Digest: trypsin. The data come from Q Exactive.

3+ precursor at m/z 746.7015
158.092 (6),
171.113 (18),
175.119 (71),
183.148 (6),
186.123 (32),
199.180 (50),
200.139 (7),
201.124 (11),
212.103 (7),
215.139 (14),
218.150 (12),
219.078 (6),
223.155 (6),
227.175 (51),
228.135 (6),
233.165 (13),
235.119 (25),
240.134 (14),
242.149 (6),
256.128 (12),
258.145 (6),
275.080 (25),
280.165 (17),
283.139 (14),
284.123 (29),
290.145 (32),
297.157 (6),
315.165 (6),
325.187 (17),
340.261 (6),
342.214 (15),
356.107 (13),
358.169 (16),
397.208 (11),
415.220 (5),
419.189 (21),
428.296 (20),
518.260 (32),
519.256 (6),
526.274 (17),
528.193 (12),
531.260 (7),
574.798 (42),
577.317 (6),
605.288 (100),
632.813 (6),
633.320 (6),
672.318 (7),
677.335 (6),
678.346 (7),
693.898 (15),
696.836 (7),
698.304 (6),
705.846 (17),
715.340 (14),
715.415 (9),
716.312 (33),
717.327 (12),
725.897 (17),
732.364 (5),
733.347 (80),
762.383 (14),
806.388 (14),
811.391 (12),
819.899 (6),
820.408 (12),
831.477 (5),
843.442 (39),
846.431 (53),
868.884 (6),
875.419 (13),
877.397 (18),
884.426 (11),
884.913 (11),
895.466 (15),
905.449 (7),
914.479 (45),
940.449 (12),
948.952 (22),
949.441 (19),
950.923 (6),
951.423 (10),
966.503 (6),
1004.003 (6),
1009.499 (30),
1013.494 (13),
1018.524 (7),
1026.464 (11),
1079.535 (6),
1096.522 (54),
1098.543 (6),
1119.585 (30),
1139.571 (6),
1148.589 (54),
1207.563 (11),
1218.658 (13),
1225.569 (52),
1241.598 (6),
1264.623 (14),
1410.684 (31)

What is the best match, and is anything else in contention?
GIK[Carbamyl]EEDIGKESYLQSVEDR
Est. probability: 0.90

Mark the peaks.
- y1-NH3, 158.092
- b2, 171.113
- y1, 175.119
- int GK, 186.123
- int KE-H2O, 240.134
- int LQ, 242.149
- int KE, 258.145
- y2, 290.145
- int GKE-H2O, 297.157
- int GKE, 315.165
- b3-NH3, 325.187
- b3, 342.214
- b6++, 358.169
- y3, 419.189
- y4, 518.260
- y5, 605.288
- y11++, 677.335
- b12++, 696.836
- b6-NH3, 698.304
- y12++, 705.846
- y6, 733.347
- y13++, 762.383
- y14++, 819.899
- y7, 846.431
- y15-H2O++, 875.419
- y15++, 884.426
- y16++, 948.952
- y8, 1009.499
- y9, 1096.522
- y10-H2O, 1207.563
- y10, 1225.569
- y12, 1410.684

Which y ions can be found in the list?
y1, y2, y3, y4, y5, y6, y7, y8, y9, y10, y11, y12, y13, y14, y15 and y16.

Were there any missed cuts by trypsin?
Total missed: 1 (after K9).